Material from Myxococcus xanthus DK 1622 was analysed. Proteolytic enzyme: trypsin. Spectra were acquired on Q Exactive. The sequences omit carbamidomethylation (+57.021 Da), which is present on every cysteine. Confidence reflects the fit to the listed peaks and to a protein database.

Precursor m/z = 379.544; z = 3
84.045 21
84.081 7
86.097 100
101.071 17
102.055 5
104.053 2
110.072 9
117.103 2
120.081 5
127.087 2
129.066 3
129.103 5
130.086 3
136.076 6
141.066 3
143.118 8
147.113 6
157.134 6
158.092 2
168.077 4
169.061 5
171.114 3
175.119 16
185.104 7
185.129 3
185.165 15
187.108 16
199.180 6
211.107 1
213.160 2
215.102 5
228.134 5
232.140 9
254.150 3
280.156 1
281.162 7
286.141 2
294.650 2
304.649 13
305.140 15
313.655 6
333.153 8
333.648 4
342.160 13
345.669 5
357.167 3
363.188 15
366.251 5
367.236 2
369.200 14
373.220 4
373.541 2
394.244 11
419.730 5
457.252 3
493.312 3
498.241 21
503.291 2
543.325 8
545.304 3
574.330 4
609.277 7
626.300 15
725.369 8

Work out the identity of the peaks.
84.045 → imm. E-H2O
86.097 → imm. L/I
101.071 → a1
102.055 → imm. E
110.072 → imm. H
143.118 → internal GL-CO
158.092 → a2
168.077 → b2-H2O
169.061 → b2-NH3
171.114 → internal GL
175.119 → y1
185.104 → y3^2
185.165 → internal IV-CO
213.160 → internal IV
228.134 → internal VQ
232.140 → y2
280.156 → y7^3
281.162 → b3-H2O
304.649 → y5-H2O^2
305.140 → y5-NH3^2
313.655 → y5^2
363.188 → y6^2
369.200 → y3
373.541 → precursor-H2O^3
394.244 → b4-H2O
419.730 → y7^2
493.312 → b5-H2O
498.241 → y4
609.277 → y5-NH3
626.300 → y5
725.369 → y6

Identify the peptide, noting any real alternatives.
#1 QGLIVQEHGR | secure, 99%